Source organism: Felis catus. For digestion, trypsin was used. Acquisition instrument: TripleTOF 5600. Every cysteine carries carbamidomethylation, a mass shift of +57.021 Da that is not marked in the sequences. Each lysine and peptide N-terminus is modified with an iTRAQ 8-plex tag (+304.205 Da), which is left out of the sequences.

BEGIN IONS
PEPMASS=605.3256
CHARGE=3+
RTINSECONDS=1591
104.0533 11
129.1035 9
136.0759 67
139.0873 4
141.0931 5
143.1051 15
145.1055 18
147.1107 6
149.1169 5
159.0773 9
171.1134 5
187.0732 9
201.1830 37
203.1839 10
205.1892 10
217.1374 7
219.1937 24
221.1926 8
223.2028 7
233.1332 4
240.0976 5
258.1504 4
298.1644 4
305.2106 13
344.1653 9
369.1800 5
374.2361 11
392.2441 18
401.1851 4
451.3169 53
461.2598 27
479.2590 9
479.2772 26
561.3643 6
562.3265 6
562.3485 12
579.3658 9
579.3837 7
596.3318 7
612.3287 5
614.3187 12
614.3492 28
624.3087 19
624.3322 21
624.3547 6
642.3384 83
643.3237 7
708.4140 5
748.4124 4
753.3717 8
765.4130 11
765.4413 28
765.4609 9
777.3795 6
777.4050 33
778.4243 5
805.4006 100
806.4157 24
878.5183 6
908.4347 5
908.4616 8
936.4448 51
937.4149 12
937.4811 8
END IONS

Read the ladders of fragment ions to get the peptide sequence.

From precursor m/z 605.3256 and charge 3+, the neutral mass comes to 1812.955 Da.

Stepping through the y ions from the C-terminus, beginning from water plus a proton (19.018):
y1 451.3169: +432.2991 = K(+304.21)
y2 579.3837: +128.0668 = Q
y3 708.4140: +129.0303 = E
y4 765.4413: +57.0273 = G
y5 878.5183: +113.0770 = L/I
From the last y ion to the whole peptide (MH+): 935.44 = a gap, left open

In the b series, reading runs from the N-terminus and begins at a proton (1.007):
b1 392.2441: +391.2368 = S with the terminal +304.21
b2 479.2772: +87.0331 = S
b3 642.3384: +163.0612 = Y
b4 805.4006: +163.0622 = Y
b5 936.4448: +131.0442 = M

The spectrum matches SSYYMIGEQK, whose calculated mass is 1812.954 Da. The mass differences alone cannot distinguish L from I.

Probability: 99%
Assigned peaks: Imm-M at 104.0533; Imm-Y at 136.0759; int(IG) at 171.1134; intact tag at 305.2106; b1 at 392.2441; y1 at 451.3169; b2-H2O at 461.2598; b2 at 479.2772; y2-H2O at 561.3643; y2-NH3 at 562.3485; y2 at 579.3837; a3 at 614.3492; b3-H2O at 624.3322; b3 at 642.3384; y3 at 708.4140; y4-NH3 at 748.4124; y4 at 765.4413; a4 at 777.4050; b4 at 805.4006; y5 at 878.5183; b5 at 936.4448